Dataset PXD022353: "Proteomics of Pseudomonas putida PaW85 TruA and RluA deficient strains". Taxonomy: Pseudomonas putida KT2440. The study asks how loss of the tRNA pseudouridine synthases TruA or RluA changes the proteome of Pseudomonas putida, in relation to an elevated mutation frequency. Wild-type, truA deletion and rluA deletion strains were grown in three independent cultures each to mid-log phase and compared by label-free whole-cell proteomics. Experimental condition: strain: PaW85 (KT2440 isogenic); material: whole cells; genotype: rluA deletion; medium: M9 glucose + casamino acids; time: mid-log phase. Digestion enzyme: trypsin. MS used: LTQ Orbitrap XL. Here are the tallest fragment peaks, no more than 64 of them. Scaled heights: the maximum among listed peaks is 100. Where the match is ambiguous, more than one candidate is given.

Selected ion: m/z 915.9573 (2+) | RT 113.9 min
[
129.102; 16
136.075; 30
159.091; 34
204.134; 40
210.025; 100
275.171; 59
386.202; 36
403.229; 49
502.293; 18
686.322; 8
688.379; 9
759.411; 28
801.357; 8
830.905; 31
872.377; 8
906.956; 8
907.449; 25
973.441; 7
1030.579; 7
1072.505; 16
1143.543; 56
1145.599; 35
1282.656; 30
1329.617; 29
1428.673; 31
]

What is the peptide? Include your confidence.
VAYSGAHDATVAWVQAGK
Reliability: very high, 99%

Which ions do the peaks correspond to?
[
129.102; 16 y(1)-H2O
136.075; 30 Y immonium
159.091; 34 W immonium
204.134; 40 y(2)
210.025; 100 ?
275.171; 59 y(3)
386.202; 36 y(4)-NH3
403.229; 49 y(4)
502.293; 18 y(5)
686.322; 8 b(7)
688.379; 9 y(6)
759.411; 28 y(7)
801.357; 8 b(8)
830.905; 31 y(16)++
872.377; 8 b(9)
906.956; 8 p-H2O++
907.449; 25 p-NH3++
973.441; 7 b(10)
1030.579; 7 y(10)
1072.505; 16 b(11)
1143.543; 56 b(12)
1145.599; 35 y(11)
1282.656; 30 y(12)
1329.617; 29 b(13)
1428.673; 31 b(14)
]

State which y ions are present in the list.
y2, y3, y4, y5, y6, y7, y10, y11, y12 and y16.

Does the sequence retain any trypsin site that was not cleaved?
There are none.

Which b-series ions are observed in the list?
b7, b8, b9, b10, b11, b12, b13 and b14.

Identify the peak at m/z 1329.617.
The peak at m/z 1329.617 is assigned to b(13), which represents the first 13 residues (VAYSGAHDATVAW), charge 1+.